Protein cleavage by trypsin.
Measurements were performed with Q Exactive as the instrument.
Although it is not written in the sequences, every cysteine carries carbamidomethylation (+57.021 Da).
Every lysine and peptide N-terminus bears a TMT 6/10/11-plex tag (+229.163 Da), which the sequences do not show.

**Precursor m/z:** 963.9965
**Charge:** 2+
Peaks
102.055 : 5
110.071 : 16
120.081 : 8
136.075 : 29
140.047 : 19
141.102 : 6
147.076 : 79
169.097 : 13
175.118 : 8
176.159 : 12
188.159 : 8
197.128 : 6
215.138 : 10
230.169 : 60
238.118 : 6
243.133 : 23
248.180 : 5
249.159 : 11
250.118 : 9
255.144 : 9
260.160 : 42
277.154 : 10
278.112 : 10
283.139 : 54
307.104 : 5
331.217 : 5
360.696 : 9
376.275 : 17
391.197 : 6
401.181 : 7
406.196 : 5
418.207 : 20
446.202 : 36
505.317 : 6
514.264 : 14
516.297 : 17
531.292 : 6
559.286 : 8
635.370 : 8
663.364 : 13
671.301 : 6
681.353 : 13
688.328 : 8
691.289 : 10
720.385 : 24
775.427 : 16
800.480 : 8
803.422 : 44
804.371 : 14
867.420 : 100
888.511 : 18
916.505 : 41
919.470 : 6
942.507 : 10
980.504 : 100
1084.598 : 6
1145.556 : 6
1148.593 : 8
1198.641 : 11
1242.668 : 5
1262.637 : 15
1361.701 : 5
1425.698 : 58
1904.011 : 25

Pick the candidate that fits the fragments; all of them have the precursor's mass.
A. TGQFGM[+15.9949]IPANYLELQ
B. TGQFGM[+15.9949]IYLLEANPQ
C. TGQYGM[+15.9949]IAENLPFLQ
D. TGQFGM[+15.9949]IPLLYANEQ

(A)

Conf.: 99%
Fragment matches:
- 867.420: b6
- 980.504: b7
- 147.076: y1
- 230.169: cleaved tag
- 1425.698: b11
- 283.139: internal PAN
- 803.422: b6-CH4SO
- 260.160: y2
- 916.505: b7-CH4SO
- 446.202: internal PANY
- 136.075: immonium Y
- 720.385: b5
- 243.133: y2-NH3
- 516.297: b3
- 1262.637: b10
- 169.097: internal PA
- 663.364: b4
- 1198.641: b10-CH4SO
- 249.159: internal YL-CO
- 277.154: internal YL
- 278.112: internal NY
- 250.118: internal NY-CO
- 688.328: internal PANYLE
- 120.081: immonium F
- 559.286: internal PANYL
- 635.370: a4
- 1148.593: b9
- 391.197: internal NYL
- 1084.598: b9-CH4SO
- 141.102: internal PA-CO
- 1361.701: b11-CH4SO
- 102.055: immonium E
- 406.196: internal YLE
- 331.217: b1